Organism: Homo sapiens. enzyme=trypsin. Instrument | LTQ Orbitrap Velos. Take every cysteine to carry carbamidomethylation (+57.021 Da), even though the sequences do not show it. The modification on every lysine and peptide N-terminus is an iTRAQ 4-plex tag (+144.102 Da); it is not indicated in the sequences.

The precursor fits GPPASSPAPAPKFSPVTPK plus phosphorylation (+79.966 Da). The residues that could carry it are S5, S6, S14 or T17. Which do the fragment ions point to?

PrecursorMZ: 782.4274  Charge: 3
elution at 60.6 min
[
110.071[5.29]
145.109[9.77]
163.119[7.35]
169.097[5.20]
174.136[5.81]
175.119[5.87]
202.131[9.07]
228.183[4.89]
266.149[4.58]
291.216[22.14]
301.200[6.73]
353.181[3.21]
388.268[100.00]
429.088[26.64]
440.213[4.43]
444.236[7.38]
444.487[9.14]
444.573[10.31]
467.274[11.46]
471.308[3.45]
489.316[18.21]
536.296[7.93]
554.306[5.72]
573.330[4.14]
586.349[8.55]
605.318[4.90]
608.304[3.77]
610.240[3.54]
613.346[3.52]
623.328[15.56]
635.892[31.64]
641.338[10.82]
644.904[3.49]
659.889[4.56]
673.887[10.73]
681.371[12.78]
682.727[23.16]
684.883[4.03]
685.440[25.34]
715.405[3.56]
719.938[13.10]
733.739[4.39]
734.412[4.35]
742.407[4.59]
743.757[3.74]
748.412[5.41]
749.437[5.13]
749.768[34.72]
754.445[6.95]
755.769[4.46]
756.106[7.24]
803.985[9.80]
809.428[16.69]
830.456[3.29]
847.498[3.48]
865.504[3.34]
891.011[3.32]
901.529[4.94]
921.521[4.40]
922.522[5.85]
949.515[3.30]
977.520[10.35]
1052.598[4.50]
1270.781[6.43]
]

The modification resides on S14; written in full, GPPASSPAPAPKFS(ph)PVTPK. The signal assigned to y3 at 489.316 and y5 at 685.440 is compatible with S14 and not with T17. The observation of b6 at 641.338, b12²⁺ at 673.887 and b8 at 809.428 is consistent with S14 and inconsistent with S6. The assignment to S14 agrees with b6 at 641.338, b12²⁺ at 673.887 and b8 at 809.428, while the assignment to S5 does not.

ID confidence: 0.99
Fragment ions:
| m/z | ion |
|---|---|
| 145.109 | intact tag |
| 169.097 | internal PA |
| 174.136 | a1 |
| 202.131 | b1 |
| 266.149 | internal PPA |
| 291.216 | y1 |
| 353.181 | internal PPAS |
| 388.268 | y2 |
| 440.213 | internal PPASS |
| 467.274 | b4 |
| 471.308 | y3-H2O |
| 489.316 | y3 |
| 536.296 | b5-H2O |
| 554.306 | b5 |
| 613.346 | a6 |
| 623.328 | b6-H2O |
| 635.892 | y9-H3PO4²⁺ |
| 641.338 | b6 |
| 673.887 | b12²⁺ |
| 684.883 | y9²⁺ |
| 685.440 | y5 |
| 719.938 | y11-H3PO4²⁺ |
| 749.768 | parent-H3PO4³⁺ |
| 803.985 | y13-H3PO4²⁺ |
| 809.428 | b8 |
| 830.456 | b15-H3PO4²⁺ |
| 847.498 | y14-H3PO4²⁺ |
| 891.011 | y15-H3PO4²⁺ |
| 901.529 | y7-H3PO4 |
| 949.515 | a10 |
| 977.520 | b10 |
| 1270.781 | y9-H3PO4 |